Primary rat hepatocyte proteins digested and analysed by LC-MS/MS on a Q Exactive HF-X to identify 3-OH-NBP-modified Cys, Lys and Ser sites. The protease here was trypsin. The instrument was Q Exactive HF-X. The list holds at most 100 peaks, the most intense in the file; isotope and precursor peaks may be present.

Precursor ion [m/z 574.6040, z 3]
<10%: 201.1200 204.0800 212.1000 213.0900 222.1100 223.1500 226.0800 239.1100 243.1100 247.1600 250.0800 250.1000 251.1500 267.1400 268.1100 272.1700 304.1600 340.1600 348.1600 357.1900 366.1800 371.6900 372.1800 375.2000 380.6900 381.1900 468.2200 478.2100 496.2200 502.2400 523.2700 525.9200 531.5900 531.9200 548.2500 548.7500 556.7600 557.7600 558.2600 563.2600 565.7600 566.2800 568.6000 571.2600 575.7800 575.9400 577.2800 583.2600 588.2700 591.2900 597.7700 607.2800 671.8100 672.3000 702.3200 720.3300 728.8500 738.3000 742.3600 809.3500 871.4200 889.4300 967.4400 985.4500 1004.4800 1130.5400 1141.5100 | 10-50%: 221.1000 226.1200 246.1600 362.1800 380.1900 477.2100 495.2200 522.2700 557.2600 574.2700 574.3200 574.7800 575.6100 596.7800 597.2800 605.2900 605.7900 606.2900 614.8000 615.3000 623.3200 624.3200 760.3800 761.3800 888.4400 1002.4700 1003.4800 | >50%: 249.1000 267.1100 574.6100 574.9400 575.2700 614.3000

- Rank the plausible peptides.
    EHLDPQNQHTFEAR (confidence 99%)

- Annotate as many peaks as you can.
  p^3+ isotope (574.9400); p^3+ (574.6100); b2-H2O (249.1000); p^3+ 2nd isotope (575.2700); b2 (267.1100); y10^2+ (614.3000); y2 (246.1600); y5 (623.3200); y10^2+ isotope (614.8000); y6 (760.3800); b4-H2O (477.2100); y10-NH3^2+ (605.7900); y8 (1002.4700); y4 (522.2700); int(PQ) (226.1200); y10-H2O^2+ (605.2900); y6 isotope (761.3800); b3 (380.1900); b4 (495.2200); y5 isotope (624.3200); y9-NH3^2+ (557.2600); y10^2+ 2nd isotope (615.3000); b3-H2O (362.1800); y8 isotope (1003.4800); y10-NH3^2+ isotope (606.2900); p^3+ 3rd isotope (575.6100); y7 (888.4400); a2 (239.1100); y11^2+ (671.8100); int(PQN) (340.1600); y13^3+ (531.5900); y3 (375.2000); y8-NH3 (985.4500); y9^2+ (565.7600); int(HL) (251.1500); b4-H2O isotope (478.2100); y6-H2O (742.3600); int(PQNQ) (468.2200); y9-H2O^2+ (556.7600); y6-H2O^2+ (371.6900); y3-H2O (357.1900); y7-NH3 (871.4200); y9-NH3^2+ isotope (557.7600); y13^3+ isotope (531.9200); b6 (720.3300); b3 isotope (381.1900); y4 isotope (523.2700); int(QN) (243.1100); int(HLD) (366.1800); int(DP) (213.0900); y8 2nd isotope (1004.4800); p-H2O^3+ (568.6000); y6-NH3^2+ (372.1800); b6-H2O (702.3200); y9-NH3^2+ 2nd isotope (558.2600); b4 isotope (496.2200); y9 (1130.5400)